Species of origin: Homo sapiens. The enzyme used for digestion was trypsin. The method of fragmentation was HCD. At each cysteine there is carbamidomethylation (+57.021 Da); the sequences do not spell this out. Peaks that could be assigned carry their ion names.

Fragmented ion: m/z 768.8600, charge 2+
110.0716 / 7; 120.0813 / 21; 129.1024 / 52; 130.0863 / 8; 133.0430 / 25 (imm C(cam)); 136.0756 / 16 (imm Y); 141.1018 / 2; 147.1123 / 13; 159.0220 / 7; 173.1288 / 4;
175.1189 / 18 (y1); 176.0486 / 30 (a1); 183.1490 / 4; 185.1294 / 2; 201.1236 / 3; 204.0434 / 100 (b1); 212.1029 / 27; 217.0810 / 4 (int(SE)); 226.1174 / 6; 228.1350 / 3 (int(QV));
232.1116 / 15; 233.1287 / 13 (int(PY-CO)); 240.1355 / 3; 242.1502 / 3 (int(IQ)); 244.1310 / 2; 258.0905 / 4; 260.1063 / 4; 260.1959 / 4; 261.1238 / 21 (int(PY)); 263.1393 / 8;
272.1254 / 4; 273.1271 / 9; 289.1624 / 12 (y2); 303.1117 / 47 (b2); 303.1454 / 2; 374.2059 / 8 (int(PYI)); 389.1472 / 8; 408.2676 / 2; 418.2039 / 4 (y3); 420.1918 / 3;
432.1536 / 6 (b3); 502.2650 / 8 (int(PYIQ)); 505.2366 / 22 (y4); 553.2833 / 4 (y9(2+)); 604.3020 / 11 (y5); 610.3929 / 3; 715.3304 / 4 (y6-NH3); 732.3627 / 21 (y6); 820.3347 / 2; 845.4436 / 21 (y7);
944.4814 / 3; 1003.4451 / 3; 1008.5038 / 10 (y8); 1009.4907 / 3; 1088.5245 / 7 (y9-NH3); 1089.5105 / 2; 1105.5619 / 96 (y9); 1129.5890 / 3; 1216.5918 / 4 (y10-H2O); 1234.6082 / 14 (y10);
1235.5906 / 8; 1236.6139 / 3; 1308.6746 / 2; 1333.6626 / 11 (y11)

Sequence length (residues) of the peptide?
The peptide is 12 residues long.

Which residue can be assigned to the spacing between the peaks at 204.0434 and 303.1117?
Here the gap is 99.0683, a match for valine (V) with its residue mass of 99.0684.

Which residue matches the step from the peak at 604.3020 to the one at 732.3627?
For a gap of 128.0607, the match is glutamine (Q), with residue mass 128.0586.

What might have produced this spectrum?
[Carbamyl]-CVEPYIQVSENR (99%)

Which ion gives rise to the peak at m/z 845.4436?
At m/z 845.4436 the ion is y7, which denotes the last 7 residues (IQVSENR), charge 1+.